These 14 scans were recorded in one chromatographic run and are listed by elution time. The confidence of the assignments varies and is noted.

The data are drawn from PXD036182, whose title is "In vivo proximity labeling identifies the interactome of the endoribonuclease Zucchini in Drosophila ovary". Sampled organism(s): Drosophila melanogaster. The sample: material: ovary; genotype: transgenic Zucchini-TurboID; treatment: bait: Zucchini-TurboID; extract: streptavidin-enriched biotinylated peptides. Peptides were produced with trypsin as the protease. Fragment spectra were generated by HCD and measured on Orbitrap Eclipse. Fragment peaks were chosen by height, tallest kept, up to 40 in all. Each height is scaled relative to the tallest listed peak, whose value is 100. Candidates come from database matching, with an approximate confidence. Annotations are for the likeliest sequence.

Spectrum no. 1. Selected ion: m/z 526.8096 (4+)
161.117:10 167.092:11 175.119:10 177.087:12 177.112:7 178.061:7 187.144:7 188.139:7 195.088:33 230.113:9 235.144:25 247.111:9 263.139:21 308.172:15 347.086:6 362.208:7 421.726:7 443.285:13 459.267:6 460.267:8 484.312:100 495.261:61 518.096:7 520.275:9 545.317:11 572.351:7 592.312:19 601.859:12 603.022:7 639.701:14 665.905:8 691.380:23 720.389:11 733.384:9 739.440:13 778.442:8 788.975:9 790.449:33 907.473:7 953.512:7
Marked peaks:
| m/z | ion |
|---|---|
| 175.119 | y1 |
| 460.267 | y8^2 |
| 520.275 | y4 |
| 545.317 | y10^2 |
| 601.859 | y11^2 |
| 665.905 | y12^2 |
| 720.389 | y6 |
| 739.440 | y13^2 |
| 788.975 | y14^2 |
Assignment: (+57.02)-LQTQVFKLGLAKSIHHAR, more likely than not

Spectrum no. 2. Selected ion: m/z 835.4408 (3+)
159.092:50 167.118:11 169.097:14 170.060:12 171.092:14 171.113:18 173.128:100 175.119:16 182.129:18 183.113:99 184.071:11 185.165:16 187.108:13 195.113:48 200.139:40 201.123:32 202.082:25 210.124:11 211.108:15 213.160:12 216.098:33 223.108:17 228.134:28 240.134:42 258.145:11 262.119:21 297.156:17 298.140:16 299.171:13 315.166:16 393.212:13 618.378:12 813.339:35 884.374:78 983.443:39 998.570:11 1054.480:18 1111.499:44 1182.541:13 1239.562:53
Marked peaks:
| m/z | ion |
|---|---|
| 175.119 | y1 |
| 228.134 | int(GIG) |
| 240.134 | int(SGI-H2O) |
| 258.145 | int(SGI) |
| 262.119 | b3 |
| 298.140 | y4^2 |
| 299.171 | int(GIGA) |
| 315.166 | int(SGIG) |
| 813.339 | y6 |
| 884.374 | y7 |
| 983.443 | y8 |
| 1054.480 | y9 |
| 1111.499 | y10 |
| 1182.541 | y11 |
| 1239.562 | y12 |
Assignment: GGFIKKVLYSGIGAGAVASMC(+57.02)YPR with an M+2 precursor, highly likely
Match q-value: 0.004
Source protein: MICOS complex subunit (Mic26-27, Q9VEY5)
Residues the ladder does not order: G1-F3, I4-I12, S19-M20, C21-P23

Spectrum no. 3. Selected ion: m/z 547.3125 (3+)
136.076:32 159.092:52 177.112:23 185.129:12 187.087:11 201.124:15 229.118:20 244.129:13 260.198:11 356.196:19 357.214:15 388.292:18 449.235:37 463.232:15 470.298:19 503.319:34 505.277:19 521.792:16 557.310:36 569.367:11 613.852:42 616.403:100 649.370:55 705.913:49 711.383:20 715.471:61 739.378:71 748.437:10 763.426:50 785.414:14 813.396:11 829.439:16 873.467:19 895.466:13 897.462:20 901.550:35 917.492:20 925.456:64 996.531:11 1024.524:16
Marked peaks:
| m/z | ion |
|---|---|
| 201.124 | a2 |
| 229.118 | b2 |
| 521.792 | y9^2 |
| 557.310 | y10^2 |
| 613.852 | y11^2 |
| 649.370 | y12^2 |
| 705.913 | y13^2 |
| 763.426 | y14^2 |
| 813.396 | y7-NH3 |
Assignment: IDIALALVSSNNRPR with an M+1 precursor, highly likely
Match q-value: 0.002
Source protein: HECT-type E3 ubiquitin transferase (HUWE1, X2JF73)
Residues the ladder does not order: L7-R15

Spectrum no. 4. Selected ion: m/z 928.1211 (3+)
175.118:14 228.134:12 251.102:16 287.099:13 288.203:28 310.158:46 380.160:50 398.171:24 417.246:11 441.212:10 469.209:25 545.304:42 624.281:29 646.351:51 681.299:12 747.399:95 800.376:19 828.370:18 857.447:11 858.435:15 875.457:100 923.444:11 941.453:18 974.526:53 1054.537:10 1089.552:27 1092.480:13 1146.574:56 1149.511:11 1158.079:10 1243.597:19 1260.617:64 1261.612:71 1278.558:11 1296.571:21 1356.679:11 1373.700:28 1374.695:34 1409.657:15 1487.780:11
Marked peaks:
| m/z | ion |
|---|---|
| 175.118 | y1 |
| 228.134 | int(LN) |
| 251.102 | b2 |
| 287.099 | int(NGD) |
| 288.203 | y2 |
| 380.160 | b3-H2O |
| 398.171 | b3 |
| 417.246 | y3 |
| 441.212 | a4 |
| 469.209 | b4 |
| 545.304 | y5 |
| 624.281 | int(PDGK(+226.08)) |
| 646.351 | y6 |
| 681.299 | int(PDGK(+226.08)G) |
| 747.399 | y7 |
| 828.370 | int(PDGK(+226.08)GF) |
| 857.447 | y8-H2O |
| 858.435 | y8-NH3 |
| 875.457 | y8 |
| 974.526 | y9 |
| 1089.552 | y10 |
| 1092.480 | b8 |
| 1146.574 | y11 |
| 1149.511 | b9 |
| 1243.597 | y12-NH3 |
| 1260.617 | y12 |
| 1261.612 | y12 iso1 |
| 1278.558 | b10-H2O |
| 1296.571 | b10 |
| 1356.679 | y13-NH3 |
| 1373.700 | y13 |
| 1374.695 | y13 iso1 |
| 1409.657 | b11 |
Assignment: YSFAPDGK(+226.08)GFLLNGDVQTTGAELR, highly likely
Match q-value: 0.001
Residues the ladder does not order: Y1-S2, P5-K8, G20-A21

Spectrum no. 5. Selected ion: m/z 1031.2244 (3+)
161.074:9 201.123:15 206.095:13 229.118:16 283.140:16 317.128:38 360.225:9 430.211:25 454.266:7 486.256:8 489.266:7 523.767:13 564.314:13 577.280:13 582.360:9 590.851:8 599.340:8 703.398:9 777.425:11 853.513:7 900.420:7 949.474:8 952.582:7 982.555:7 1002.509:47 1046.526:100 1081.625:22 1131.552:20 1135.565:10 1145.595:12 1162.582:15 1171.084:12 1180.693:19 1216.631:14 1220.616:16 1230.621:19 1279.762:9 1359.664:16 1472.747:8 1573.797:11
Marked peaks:
| m/z | ion |
|---|---|
| 161.074 | a1 |
| 317.128 | b2 |
| 360.225 | y3 |
| 430.211 | b3 |
| 489.266 | y4 |
| 577.280 | b4 |
| 703.398 | y6 |
| 1002.509 | y9 |
| 1131.552 | y10 |
| 1230.621 | y11 |
| 1359.664 | y12 |
| 1472.747 | y13 |
| 1573.797 | y14 |
Assignment: (+57.02)-MQIFVKTLTGKTITLEVEPSDTIENVK, less likely

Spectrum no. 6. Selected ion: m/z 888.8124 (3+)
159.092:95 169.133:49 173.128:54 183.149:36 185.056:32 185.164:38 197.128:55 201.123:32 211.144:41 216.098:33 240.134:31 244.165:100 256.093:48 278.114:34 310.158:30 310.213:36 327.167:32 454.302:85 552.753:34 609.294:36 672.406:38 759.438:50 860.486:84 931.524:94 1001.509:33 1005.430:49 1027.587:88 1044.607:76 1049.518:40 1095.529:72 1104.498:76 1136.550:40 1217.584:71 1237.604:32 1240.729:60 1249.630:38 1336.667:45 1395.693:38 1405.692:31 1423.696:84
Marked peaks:
| m/z | ion |
|---|---|
| 159.092 | imm. W |
| 169.133 | int(PV-CO) |
| 173.128 | int(SL-CO) |
| 183.149 | int(PL-CO) |
| 197.128 | int(PV) |
| 201.123 | int(SL) |
| 211.144 | int(PL) |
| 216.098 | int(SQ) |
| 244.165 | y2 |
| 310.213 | int(PVI) |
| 327.167 | b4-H2O |
| 454.302 | y4 |
| 672.406 | y6 |
| 759.438 | y7 |
| 860.486 | y8 |
| 931.524 | y9 |
| 1027.587 | y10-NH3 |
| 1044.607 | y10 |
| 1049.518 | b9 |
| 1136.550 | b10 |
| 1240.729 | y12 |
| 1249.630 | b11 |
| 1336.667 | b12 |
| 1395.693 | a13 |
| 1405.692 | b13-H2O |
| 1423.696 | b13 |
Assignment: GSSLFWRSQSISSPVIATSFAPLPK with an M+1 precursor, almost certain
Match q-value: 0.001
Source protein: LD43650p (Mtch, Q9V3Y4)
Residues the ladder does not order: G1-Q9, P14-V15, F20-A21, P22-L23, P24-K25

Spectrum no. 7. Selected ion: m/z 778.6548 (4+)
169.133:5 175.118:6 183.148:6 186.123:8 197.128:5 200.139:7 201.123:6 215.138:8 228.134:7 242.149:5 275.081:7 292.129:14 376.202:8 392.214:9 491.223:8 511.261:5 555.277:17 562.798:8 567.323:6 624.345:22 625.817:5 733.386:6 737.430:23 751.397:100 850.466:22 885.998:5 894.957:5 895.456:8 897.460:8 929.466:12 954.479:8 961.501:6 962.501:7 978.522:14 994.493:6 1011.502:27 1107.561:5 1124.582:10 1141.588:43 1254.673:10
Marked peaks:
| m/z | ion |
|---|---|
| 169.133 | int(VP-CO) |
| 186.123 | b1 |
| 197.128 | int(VP) |
| 200.139 | int(NI-CO) |
| 201.123 | int(VT) |
| 228.134 | int(NI) |
| 275.081 | int(C(+57.02)N) |
| 292.129 | int(YQ) |
| 376.202 | y7^2 |
| 392.214 | y4 |
| 511.261 | b6 |
| 555.277 | y5 |
| 562.798 | b11^2 |
| 624.345 | b7 |
| 625.817 | b13-H2O^2 |
| 733.386 | y7-H2O |
| 737.430 | b8 |
| 751.397 | y7 |
| 850.466 | y8 |
| 897.460 | b9 |
| 929.466 | b19^2 |
| 961.501 | y9-NH3 |
| 962.501 | y9-NH3 iso1 |
| 978.522 | y9 |
| 1011.502 | b10 |
| 1107.561 | b11-NH3 |
| 1124.582 | b11 |
| 1141.588 | y10 |
| 1254.673 | y11 |
Assignment: (+57.02)-KGGPGGIIC(+57.02)NIGSVTGFNAIYQVPVYSGTK, less likely; K(+57.02)GGPGGIIC(+57.02)NIGSVTGFNAIYQVPVYSGTK, less likely

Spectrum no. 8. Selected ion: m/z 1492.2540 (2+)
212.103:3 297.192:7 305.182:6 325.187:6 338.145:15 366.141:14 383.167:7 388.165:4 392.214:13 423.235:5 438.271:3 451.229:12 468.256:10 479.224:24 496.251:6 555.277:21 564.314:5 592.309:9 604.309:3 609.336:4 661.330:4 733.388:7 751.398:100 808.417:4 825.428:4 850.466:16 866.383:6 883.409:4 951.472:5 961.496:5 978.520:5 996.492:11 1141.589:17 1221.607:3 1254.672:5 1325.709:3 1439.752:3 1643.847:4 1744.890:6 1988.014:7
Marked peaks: none made
Assignment: unidentified

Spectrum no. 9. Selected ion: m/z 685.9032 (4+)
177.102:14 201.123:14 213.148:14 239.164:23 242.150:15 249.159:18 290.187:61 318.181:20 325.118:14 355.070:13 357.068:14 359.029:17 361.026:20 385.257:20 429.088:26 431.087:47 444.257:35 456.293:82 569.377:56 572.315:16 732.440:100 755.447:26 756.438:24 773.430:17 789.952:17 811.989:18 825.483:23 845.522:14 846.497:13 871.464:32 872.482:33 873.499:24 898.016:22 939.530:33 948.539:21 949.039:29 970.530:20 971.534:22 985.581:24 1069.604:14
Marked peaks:
| m/z | ion |
|---|---|
| 177.102 | a1 |
| 242.150 | int(QL) |
| 290.187 | a2 |
| 318.181 | b2 |
| 385.257 | y3 |
| 456.293 | y4 |
| 569.377 | y5 |
| 732.440 | y6 |
| 755.447 | b13^2 |
| 756.438 | b6 |
| 811.989 | b14^2 |
| 845.522 | y7 |
| 898.016 | b16^2 |
| 939.530 | b17-H2O^2 |
| 948.539 | b17^2 |
| 949.039 | b17^2 iso1 |
Assignment: (+57.02)-FIPKNVIATRAQLIGDTIYLALPR, less likely

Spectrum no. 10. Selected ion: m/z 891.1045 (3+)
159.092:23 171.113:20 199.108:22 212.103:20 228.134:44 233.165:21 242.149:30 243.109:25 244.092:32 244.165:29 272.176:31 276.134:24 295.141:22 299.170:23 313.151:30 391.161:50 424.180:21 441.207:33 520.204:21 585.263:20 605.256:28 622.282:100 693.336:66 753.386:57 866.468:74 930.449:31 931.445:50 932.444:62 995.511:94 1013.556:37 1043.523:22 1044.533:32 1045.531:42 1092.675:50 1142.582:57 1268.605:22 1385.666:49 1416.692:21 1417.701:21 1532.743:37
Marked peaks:
| m/z | ion |
|---|---|
| 171.113 | int(LG) |
| 199.108 | int(PT) |
| 212.103 | b3-H2O |
| 243.109 | int(NQ) |
| 244.092 | int(QD) |
| 276.134 | int(FQ) |
| 313.151 | b4-H2O |
| 391.161 | int(FQD) |
| 424.180 | y3 |
| 441.207 | int(PTNQ) |
| 520.204 | int(EFQD) |
| 605.256 | y5-NH3 |
| 622.282 | y5 |
| 693.336 | b13^2 |
| 753.386 | b8 |
| 866.468 | b9 |
| 995.511 | b10 |
| 1142.582 | b11 |
| 1385.666 | b13 |
| 1532.743 | b14 |
Assignment: SAATVSHVLEFQDFLFLGSPTNQY, highly likely
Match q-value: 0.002
Source protein: Adipocyte plasma membrane-associated protein Hemomucin (Hmu, Q9VB46)
Residues the ladder does not order: S1-V8, Q12-D13, L15-S19, P20-T21, N22-Y24

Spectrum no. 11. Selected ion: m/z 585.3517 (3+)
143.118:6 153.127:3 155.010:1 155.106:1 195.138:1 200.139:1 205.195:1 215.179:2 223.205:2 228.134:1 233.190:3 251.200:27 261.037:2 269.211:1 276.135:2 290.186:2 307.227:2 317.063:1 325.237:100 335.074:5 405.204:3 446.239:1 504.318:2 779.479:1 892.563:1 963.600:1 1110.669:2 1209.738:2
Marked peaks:
| m/z | ion |
|---|---|
| 143.118 | a1 |
| 290.186 | a2 |
| 446.239 | b3 |
| 504.318 | y4 |
| 779.479 | y6 |
| 892.563 | y7 |
| 963.600 | y8 |
| 1110.669 | y9 |
| 1209.738 | y10 |
Assignment: (+57.02)-IFQVVFALFKPFLK, less likely

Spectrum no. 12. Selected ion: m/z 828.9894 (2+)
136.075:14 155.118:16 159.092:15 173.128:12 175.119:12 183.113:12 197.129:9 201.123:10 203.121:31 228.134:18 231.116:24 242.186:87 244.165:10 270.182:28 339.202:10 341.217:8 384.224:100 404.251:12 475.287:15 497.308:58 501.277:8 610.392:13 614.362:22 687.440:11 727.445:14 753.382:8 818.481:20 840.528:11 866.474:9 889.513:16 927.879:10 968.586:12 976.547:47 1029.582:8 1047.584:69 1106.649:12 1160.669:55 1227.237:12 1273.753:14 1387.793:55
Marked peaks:
| m/z | ion |
|---|---|
| 173.128 | int(TV-CO) |
| 183.113 | int(TV-H2O) |
| 201.123 | int(TV) |
| 228.134 | int(IN) |
| 242.186 | a2 |
| 270.182 | b2 |
| 341.217 | int(INL) |
| 384.224 | b3 |
| 404.251 | y4 |
| 475.287 | y5 |
| 497.308 | b4 |
| 610.392 | b5 |
| 687.440 | y7 |
| 818.481 | y8 |
| 889.513 | y9 |
| 976.547 | y10 |
| 1029.582 | y11-H2O |
| 1047.584 | y11 |
| 1160.669 | y12 |
| 1273.753 | y13 |
| 1387.793 | y14 |
Assignment: (+57.02)-VINLLASAMLVAGTVK, more likely than not

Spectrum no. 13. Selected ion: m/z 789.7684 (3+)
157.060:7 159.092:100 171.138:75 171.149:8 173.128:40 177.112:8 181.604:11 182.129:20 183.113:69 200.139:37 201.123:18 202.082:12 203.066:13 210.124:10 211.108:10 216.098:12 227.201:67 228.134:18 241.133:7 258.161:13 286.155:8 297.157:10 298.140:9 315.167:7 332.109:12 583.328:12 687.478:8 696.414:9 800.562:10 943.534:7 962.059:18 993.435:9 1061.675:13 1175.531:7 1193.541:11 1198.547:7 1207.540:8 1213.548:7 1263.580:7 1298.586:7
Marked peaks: none made
Assignment: no reliable match

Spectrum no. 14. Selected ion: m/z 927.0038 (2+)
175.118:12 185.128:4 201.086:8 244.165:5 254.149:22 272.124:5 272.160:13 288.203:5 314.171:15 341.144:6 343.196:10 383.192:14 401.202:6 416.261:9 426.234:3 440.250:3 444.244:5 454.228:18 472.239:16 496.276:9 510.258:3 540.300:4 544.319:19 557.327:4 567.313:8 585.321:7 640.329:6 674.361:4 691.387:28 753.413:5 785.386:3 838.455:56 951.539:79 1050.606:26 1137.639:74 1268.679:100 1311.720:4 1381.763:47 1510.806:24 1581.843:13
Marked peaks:
| m/z | ion |
|---|---|
| 175.118 | y1 |
| 185.128 | int(IA) |
| 201.086 | int(AE) |
| 244.165 | a3 |
| 254.149 | b3-H2O |
| 272.160 | b3 |
| 288.203 | y2 |
| 314.171 | int(IAE) |
| 343.196 | b4 |
| 401.202 | int(SIAE) |
| 416.261 | y3 |
| 444.244 | a5 |
| 454.228 | b5-H2O |
| 472.239 | b5 |
| 544.319 | y4 |
| 557.327 | a6 |
| 567.313 | b6-H2O |
| 585.321 | b6 |
| 674.361 | y5-NH3 |
| 691.387 | y5 |
| 785.386 | b8-H2O |
| 838.455 | y6 |
| 951.539 | y7 |
| 1050.606 | y8 |
| 1137.639 | y9 |
| 1268.679 | y10 |
| 1381.763 | y11 |
| 1510.806 | y12 |
| 1581.843 | y13 |
Assignment: ASIAEIMSVLFFQQLR, almost certain
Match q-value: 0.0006
Source protein: transketolase (Tkt, Q9VHN7)
Residues the ladder does not order: A1-I3